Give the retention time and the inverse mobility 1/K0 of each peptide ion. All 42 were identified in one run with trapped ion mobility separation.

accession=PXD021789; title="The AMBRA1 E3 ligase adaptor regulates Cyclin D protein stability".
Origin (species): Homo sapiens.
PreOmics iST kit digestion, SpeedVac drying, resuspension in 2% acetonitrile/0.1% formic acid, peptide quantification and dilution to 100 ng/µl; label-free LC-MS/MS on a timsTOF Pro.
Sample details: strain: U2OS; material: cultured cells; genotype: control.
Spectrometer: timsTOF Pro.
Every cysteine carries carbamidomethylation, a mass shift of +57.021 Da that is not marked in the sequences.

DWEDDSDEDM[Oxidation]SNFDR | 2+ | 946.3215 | 13.9 min | 1.078
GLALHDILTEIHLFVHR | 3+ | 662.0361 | 35.3 min | 0.931
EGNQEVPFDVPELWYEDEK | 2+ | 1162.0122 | 30.2 min | 1.233
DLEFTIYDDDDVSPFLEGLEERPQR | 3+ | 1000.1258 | 33.8 min | 1.036
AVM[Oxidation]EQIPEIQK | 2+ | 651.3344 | 14.4 min | 0.943
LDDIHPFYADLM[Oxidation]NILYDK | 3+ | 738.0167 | 32.7 min | 0.934
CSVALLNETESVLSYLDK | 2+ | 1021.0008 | 36.1 min | 1.186
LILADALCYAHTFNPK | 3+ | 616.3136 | 27.7 min | 0.926
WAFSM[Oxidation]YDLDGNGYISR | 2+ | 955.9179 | 25.3 min | 1.140
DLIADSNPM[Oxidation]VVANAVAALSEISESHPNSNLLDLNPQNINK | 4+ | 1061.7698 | 40.1 min | 1.155
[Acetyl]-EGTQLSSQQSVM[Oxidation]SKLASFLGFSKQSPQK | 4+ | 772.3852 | 28.2 min | 1.004
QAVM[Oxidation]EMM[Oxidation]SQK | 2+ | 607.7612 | 2.9 min | 0.904
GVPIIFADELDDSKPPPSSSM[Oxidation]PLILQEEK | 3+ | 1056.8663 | 29.2 min | 1.100
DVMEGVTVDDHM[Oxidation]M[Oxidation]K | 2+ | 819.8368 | 11.9 min | 1.080
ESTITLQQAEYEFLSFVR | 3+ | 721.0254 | 39.6 min | 0.958
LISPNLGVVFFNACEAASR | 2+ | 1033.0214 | 32.1 min | 1.192
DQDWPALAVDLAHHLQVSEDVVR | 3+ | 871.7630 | 34.7 min | 1.003
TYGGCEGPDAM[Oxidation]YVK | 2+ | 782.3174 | 11.0 min | 1.012
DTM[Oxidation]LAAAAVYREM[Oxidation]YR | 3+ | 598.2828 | 18.2 min | 0.929
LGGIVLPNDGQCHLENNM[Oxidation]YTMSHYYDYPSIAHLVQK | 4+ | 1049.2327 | 26.5 min | 1.169
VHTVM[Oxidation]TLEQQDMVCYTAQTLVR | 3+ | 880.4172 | 23.1 min | 1.012
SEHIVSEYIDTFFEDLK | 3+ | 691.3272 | 34.8 min | 0.905
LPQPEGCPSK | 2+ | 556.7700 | 6.8 min | 0.867
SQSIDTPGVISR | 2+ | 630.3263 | 12.9 min | 0.925
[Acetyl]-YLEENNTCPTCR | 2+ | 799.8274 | 9.0 min | 1.024
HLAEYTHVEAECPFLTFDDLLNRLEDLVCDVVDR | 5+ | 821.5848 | 47.0 min | 1.050
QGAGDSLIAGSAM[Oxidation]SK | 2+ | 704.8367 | 10.0 min | 0.985
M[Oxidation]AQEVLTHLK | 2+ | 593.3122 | 10.8 min | 0.936
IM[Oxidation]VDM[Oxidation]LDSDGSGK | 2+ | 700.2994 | 11.4 min | 0.975
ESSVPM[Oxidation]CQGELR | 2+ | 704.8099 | 8.7 min | 0.977
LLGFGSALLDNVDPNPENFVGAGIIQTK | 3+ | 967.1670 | 37.3 min | 1.053
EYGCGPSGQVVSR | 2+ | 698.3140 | 8.6 min | 0.965
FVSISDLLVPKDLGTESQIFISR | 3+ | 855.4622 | 35.3 min | 0.980
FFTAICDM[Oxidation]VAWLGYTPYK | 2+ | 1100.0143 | 33.1 min | 1.240
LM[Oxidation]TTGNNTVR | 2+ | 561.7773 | 1.9 min | 0.879
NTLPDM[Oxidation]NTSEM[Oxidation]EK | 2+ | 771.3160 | 6.2 min | 0.996
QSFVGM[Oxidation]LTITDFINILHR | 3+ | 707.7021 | 37.9 min | 0.964
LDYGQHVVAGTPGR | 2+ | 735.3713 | 11.5 min | 1.011
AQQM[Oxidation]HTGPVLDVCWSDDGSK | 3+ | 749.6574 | 18.4 min | 0.898
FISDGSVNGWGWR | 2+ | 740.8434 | 22.9 min | 1.000
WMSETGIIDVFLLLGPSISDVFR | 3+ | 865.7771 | 47.1 min | 1.099
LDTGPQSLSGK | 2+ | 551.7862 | 8.8 min | 0.868